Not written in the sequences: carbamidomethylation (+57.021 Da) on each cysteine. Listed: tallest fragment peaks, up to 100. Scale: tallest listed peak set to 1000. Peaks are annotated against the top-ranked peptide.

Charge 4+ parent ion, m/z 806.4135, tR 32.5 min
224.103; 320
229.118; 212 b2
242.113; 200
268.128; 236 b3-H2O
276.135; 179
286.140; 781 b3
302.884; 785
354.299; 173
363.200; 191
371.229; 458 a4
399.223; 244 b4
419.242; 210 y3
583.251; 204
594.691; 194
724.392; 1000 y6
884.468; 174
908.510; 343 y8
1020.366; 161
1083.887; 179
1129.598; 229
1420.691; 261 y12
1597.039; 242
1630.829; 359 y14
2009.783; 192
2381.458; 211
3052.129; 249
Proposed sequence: (+26)-TTGIVLDSGDGVTHNVPIYEGYALPHAIMR
Reliability: 40%

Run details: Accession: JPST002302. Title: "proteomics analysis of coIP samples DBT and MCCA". The sample originates from Mus musculus. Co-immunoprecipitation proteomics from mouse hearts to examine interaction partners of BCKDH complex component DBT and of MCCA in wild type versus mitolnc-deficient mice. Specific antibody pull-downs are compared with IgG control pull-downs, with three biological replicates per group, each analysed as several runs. Proteins were digested with trypsin. The spectra come from Q Exactive, and fragmentation was by HCD.